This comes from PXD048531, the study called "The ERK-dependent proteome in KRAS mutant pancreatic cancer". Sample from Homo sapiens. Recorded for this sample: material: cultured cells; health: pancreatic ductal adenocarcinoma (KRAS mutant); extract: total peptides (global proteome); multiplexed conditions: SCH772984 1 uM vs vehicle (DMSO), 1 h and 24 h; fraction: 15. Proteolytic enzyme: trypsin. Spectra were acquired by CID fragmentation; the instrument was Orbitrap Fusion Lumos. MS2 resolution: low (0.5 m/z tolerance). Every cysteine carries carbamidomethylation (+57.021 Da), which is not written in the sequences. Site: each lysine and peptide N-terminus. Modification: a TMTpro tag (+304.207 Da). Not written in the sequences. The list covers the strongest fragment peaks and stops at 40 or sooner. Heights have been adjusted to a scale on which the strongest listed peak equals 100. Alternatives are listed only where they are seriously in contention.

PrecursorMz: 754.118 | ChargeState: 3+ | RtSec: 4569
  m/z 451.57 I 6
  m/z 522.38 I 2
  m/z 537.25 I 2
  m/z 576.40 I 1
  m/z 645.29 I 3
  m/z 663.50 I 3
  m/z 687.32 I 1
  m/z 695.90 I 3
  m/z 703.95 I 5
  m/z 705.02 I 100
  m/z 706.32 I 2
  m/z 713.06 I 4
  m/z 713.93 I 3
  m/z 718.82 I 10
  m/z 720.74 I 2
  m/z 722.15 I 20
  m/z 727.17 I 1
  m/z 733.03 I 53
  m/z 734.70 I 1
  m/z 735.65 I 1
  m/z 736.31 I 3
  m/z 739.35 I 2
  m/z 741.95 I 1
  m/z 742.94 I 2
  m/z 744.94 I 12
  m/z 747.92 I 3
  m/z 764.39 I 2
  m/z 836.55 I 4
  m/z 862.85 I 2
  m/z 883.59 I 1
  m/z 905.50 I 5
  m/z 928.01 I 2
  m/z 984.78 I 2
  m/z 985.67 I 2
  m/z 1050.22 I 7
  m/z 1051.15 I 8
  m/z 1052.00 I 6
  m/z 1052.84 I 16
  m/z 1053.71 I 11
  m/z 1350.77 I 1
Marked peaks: y1 (451.57), y3 (984.78), y6^2 (663.50), y7^2 (713.06), y11^2 (928.01), b5 (836.55), b11^2 (905.50)
Ranking:
  TMPSDVLEVTKK (90%)
Modified residues: only the fixed ones
Calculated monoisotopic mass: 2259.3330 Da
Matched intensity: 8%
Backbone bonds with an ion: 5 of 11
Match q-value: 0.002
From protein: Eukaryotic initiation factor 4A-I (EIF4A1, P60842)
Protein's organism: Homo sapiens
Cleavage: one end was not made by the enzyme
Order not shown by the fragments: M2-D5, L7-V9, T10-K11